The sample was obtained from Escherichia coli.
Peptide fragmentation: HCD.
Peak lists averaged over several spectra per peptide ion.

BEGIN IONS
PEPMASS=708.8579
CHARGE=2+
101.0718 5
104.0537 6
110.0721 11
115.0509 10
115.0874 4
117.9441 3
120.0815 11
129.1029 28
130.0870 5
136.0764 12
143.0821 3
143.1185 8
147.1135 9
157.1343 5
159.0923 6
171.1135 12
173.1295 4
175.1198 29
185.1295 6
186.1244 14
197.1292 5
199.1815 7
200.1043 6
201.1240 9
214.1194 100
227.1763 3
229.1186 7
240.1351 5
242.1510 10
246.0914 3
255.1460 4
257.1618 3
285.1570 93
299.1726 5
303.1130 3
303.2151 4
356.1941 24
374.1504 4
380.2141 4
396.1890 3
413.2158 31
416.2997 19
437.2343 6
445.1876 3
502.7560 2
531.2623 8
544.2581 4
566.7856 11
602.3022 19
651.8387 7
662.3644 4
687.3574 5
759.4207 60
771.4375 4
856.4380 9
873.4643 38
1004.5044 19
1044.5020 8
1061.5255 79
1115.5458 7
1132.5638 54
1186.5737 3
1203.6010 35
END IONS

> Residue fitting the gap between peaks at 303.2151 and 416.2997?
The gap equals 113.0846 and corresponds to leucine or isoleucine (L/I), which has a residue mass of 113.0841.

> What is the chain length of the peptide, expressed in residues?
Peptide length = 13 residues.

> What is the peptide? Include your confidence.
1) (+43.01)-AVAAGMNPMDLKR: 99%

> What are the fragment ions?
imm. M at 104.0537, b1 at 115.0509, internal-AA-CO at 115.0874, internal-AA at 143.0821, internal-VA-CO at 143.1185, internal-VA at 171.1135, y1 at 175.1198, a2 at 186.1244, internal-AAG at 200.1043, internal-DL-CO at 201.1240, b2 at 214.1194, internal-DL at 229.1186, internal-VAA at 242.1510, internal-MN at 246.0914, a3 at 257.1618, b3 at 285.1570, internal-VAAG at 299.1726, internal-GMN at 303.1130, y2 at 303.2151, b4 at 356.1941, internal-AGMN at 374.1504, y6++ at 380.2141, b5 at 413.2158, y3 at 416.2997, y7++ at 437.2343, y8++ at 502.7560, y9++ at 531.2623, b6 at 544.2581, y10++ at 566.7856, y11++ at 602.3022, y12++ at 651.8387, y5 at 662.3644, y6 at 759.4207, y7-NH3 at 856.4380, y7 at 873.4643, y8 at 1004.5044, y9-NH3 at 1044.5020, y9 at 1061.5255, y10-NH3 at 1115.5458, y10 at 1132.5638, y11-NH3 at 1186.5737, y11 at 1203.6010

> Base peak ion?
The annotation at m/z 214.1194 is b2, which stands for the first 2 residues (AV), charge 1+.

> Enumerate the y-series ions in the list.
y1, y2, y3, y5, y6, y7, y8, y9, y10, y11 and y12.

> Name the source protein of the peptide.
Chaperonin GroEL (groEL, P0A6F5), residues 106 to 118.